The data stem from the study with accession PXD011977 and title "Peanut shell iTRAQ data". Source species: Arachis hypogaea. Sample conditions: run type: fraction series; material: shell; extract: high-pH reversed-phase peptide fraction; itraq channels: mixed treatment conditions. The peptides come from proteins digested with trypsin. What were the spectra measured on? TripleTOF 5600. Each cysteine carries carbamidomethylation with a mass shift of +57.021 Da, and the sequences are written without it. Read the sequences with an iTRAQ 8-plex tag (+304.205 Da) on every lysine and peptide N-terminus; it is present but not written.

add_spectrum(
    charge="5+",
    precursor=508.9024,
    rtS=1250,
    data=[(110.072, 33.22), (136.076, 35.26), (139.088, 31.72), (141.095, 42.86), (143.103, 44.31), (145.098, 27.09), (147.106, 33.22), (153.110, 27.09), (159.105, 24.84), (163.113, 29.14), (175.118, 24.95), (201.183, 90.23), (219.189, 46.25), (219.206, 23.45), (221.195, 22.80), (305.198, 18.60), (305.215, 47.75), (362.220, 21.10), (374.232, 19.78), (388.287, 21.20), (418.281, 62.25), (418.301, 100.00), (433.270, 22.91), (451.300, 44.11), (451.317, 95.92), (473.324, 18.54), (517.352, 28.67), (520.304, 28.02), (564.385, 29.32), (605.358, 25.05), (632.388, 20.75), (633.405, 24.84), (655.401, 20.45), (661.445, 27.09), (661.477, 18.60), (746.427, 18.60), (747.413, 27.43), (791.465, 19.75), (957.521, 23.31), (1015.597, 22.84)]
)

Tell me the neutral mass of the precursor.
2539.476 Da = 5 × (m/z − 1.00728).

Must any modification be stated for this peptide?
Negative.

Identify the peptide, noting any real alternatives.
1. IVDDQTISVDGKPIK (very strong)

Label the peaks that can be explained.
305.215 (whole tag), 418.301 (b1), 451.317 (y1), 517.352 (b2), 564.385 (y2), 605.358 (DGK internal), 632.388 (b3), 633.405 (y6^2), 661.445 (y3), 747.413 (b4)

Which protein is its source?
EF-hand domain-containing protein (Ahy_B08g092177, A0A444Y3F0), residues 298 to 312 (not unique: other genes encoding it, 2).

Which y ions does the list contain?
y1, y2, y3 and y6.

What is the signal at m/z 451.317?
At m/z 451.317 the ion is y1, which denotes the last residue (K), charge 1+.